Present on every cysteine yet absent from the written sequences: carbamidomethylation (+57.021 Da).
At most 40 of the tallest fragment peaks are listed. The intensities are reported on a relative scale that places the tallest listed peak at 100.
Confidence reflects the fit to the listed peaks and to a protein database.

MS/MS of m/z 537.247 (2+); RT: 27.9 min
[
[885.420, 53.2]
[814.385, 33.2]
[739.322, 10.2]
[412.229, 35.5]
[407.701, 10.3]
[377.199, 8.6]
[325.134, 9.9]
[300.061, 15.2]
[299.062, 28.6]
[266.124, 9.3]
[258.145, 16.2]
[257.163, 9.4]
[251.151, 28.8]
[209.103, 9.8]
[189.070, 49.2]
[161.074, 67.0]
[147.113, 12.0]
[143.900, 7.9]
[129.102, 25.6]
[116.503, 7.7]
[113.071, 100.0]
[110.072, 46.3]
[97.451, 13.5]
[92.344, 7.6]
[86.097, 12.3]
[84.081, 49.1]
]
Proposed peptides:
  GMACEIHQK [0.98]
Mods: only the fixed ones; Formula: C43H72N14O14S2; Calculated monoisotopic mass: 1072.4794 Da; Intensity explained: 66%; Cleavages seen: 4 of 8; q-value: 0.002; Neutral mass: 1072.479 Da; Stretches of unproven order: G1-M2, C4-I6, H7-Q8
Annotated peaks: 147.113 = y1; 412.229 = y3; 814.385 = y6; 407.701 = y6^2; 885.420 = y7; 189.070 = b2; 129.102 = y1-H2O; 258.145 = y2-NH3; 161.074 = a2; 251.151 = int IH; 266.124 = int HQ; 84.081 = immonium K-NH3; 86.097 = immonium L/I; 110.072 = immonium H

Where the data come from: Cleaved with trypsin. Spectra were acquired on Q Exactive Plus.